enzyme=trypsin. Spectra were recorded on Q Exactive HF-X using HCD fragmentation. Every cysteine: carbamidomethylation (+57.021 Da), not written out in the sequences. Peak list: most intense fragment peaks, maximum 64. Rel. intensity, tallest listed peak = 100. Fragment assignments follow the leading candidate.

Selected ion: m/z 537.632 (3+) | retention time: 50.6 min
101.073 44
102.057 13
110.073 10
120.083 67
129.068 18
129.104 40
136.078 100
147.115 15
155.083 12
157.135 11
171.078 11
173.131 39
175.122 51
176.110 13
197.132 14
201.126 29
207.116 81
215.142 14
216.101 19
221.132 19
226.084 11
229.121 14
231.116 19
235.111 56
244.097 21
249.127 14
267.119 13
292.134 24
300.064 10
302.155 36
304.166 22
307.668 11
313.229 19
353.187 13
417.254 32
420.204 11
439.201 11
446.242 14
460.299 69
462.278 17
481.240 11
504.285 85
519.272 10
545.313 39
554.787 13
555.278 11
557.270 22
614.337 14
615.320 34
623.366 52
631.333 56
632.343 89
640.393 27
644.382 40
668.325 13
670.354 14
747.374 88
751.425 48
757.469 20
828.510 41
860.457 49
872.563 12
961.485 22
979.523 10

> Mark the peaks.
175.122 y1, 304.166 y2, 417.254 y3, 504.285 y4, 632.343 y5, 747.374 y6, 860.457 y7, 313.229 b3, 460.299 b4, 623.366 b5, 751.425 b6, 614.337 y5-H2O, 615.320 y5-NH3, 307.668 y5-H2O++, 173.131 internal SL-CO, 201.126 internal SL, 216.101 internal QS, 229.121 internal LD, 244.097 internal DQ, 292.134 internal YQ, 439.201 internal FYQ, 101.073 imm(Q), 102.057 imm(E), 120.083 imm(F), 136.078 imm(Y)

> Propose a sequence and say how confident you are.
KALFYQLDQSLER (0.99)

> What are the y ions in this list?
y1, y2, y3, y4, y5, y6 and y7.

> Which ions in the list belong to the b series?
b3, b4, b5 and b6.